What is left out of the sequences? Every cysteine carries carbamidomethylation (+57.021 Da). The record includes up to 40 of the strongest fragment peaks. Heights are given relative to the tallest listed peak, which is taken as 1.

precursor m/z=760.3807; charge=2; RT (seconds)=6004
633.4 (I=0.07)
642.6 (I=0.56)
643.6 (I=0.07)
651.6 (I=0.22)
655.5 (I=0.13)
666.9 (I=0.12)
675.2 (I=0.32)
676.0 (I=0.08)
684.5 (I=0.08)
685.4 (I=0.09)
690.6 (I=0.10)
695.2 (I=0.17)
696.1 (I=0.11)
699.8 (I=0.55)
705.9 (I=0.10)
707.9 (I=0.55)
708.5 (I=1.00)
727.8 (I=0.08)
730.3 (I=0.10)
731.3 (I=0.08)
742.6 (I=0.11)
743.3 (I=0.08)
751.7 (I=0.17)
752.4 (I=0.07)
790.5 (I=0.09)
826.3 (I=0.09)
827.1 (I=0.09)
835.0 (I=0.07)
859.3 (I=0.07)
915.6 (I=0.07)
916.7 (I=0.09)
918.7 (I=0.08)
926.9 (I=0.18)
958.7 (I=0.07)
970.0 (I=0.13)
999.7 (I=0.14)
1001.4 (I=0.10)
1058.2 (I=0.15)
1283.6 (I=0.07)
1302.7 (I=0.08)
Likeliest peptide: ELTETGVEAAAASAIS [60%]; else something unlisted [40%]
Measured neutral mass: 1518.747 Da
Interpreted peaks: b7+ = 730.3; y9+ = 790.5; b8+ = 859.3; b10+ = 1001.4; b14-H2O+ = 1283.6

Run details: Sample from Homo sapiens. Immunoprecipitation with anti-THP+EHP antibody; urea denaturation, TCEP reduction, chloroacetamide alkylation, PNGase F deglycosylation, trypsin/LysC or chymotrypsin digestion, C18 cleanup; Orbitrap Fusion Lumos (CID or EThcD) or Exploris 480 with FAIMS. Sample conditions: method: Orbitrap Fusion Lumos, chymotrypsin digest, CID. Proteolysis was carried out with chymotrypsin. MS2 fragmentation method: CID. Fragments were measured at unit resolution, so match them within 0.5 m/z.